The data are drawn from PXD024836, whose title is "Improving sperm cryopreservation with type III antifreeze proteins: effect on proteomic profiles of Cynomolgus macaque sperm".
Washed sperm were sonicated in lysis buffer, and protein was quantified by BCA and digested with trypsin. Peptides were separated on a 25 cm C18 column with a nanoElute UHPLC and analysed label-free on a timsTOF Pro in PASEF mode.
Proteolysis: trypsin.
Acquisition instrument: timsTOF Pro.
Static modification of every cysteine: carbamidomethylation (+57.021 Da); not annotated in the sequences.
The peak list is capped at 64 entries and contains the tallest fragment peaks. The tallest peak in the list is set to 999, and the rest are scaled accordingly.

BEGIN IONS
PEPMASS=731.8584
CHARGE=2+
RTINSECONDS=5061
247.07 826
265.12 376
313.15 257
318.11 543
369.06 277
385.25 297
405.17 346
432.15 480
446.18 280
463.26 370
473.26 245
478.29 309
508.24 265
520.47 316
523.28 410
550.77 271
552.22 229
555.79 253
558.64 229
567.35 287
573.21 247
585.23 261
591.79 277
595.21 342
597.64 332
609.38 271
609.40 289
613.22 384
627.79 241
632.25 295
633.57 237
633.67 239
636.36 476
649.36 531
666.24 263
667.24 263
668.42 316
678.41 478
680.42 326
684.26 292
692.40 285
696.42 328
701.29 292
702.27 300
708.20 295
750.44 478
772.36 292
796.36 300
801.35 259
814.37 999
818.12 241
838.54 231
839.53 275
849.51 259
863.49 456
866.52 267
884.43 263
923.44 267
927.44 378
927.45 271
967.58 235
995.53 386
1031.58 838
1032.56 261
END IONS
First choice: DMANPTALLLSAVM(+15.99) - almost certain, 99%
Modified residues: oxidation on M14 | Elemental formula: C62H107N15O21S2 | Calculated mass: 1461.7207 Da | Backbone bonds with an ion: 7 of 13 | Order taken from the database: D1-M2, P5-A7, L10-A12, V13-M14
Matched peaks: b2 = 247.07; y2 = 265.12; int(NPT) = 313.15; b3 = 318.11; y4-H2O = 405.17; b4 = 432.15; int(PTALLL) = 609.40; b6-NH3 = 613.22; y6 = 649.36; b7-NH3 = 684.26; b7 = 701.29; b8-H2O = 796.36; b8 = 814.37; b9 = 927.45; y10-CH4SO = 967.58; y10 = 1031.58